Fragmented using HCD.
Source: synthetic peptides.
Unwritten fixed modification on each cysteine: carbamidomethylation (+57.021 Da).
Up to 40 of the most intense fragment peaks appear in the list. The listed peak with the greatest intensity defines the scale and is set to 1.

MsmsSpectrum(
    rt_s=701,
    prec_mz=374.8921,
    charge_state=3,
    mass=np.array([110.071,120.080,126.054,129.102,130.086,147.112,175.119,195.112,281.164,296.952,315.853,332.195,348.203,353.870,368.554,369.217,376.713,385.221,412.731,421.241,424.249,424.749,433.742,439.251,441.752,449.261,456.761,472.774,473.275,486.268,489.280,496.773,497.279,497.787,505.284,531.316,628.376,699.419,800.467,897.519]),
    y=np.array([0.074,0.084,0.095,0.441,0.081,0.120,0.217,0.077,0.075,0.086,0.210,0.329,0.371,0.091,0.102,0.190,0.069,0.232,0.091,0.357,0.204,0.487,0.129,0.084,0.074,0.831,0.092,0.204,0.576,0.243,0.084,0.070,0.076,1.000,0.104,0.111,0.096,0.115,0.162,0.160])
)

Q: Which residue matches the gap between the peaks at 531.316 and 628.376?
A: The two peaks differ by 97.060; this matches proline (P), residue mass 97.053.

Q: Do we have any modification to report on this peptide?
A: None to report.

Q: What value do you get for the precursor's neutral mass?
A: Result 1121.654 Da; calc: (m/z − 1.00728) × 3.

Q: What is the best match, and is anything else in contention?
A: KPPTAPREVK (prob. 99%)

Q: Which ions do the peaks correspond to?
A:
- 129.102: y1-H2O+
- 130.086: y1-NH3+
- 147.112: y1+
- 332.195: y9+++
- 369.217: precursor-NH3+++
- 385.221: internal REV
- 424.249: b4+
- 439.251: b8++
- 449.261: y8++
- 489.280: y9-NH3++
- 497.787: y9++
- 531.316: y4+
- 628.376: y5+
- 699.419: y6+
- 800.467: y7+
- 897.519: y8+